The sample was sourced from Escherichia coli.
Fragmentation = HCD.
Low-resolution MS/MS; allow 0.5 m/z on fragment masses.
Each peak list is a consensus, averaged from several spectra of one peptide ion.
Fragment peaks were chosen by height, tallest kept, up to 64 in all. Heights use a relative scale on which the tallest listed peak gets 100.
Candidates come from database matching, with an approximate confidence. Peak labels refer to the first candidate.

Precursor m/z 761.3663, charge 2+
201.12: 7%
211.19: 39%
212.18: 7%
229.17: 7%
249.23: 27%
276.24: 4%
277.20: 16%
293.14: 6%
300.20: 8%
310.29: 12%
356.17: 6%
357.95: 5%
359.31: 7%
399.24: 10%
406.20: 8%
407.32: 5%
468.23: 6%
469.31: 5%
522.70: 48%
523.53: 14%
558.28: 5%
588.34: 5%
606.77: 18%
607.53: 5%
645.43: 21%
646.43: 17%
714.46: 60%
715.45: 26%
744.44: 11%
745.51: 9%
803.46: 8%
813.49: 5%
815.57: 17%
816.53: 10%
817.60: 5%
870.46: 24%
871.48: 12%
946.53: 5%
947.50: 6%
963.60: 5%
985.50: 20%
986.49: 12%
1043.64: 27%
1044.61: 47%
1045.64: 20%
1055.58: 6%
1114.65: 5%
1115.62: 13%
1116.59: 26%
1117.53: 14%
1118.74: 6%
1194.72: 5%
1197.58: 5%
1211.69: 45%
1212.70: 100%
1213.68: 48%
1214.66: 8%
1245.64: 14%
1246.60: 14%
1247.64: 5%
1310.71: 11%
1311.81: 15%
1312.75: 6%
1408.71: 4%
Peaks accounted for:
y_3 +LAR	359.31
y_6 +PEE	714.46
y_6++	357.95
y_7 +V	813.49
y_8 +G	870.46
y_9 +D	985.50
y_10 +M	1116.59
y_11 +E	1245.64
y_12 +Y	1408.71
b_2 +LY	277.20
b_3 +E	406.20
y_2-NH3	229.17
a_2	249.23
y_6 isotope	715.45
y_8 isotope	871.48
y_9 isotope	986.49
y_10 isotope	1117.53
Peptide candidates:
- LYEMDGVPEELAR, probability 99%
PTMs: none; Theoretical neutral mass: 1520.7181 Da; Intensity explained: 29%; Backbone bonds with an ion: 8 of 12; From protein: Large ribosomal subunit protein uL16 (rplP, P0ADY7); Species: Escherichia coli; Order not shown by the fragments: P8-E10, L11-R13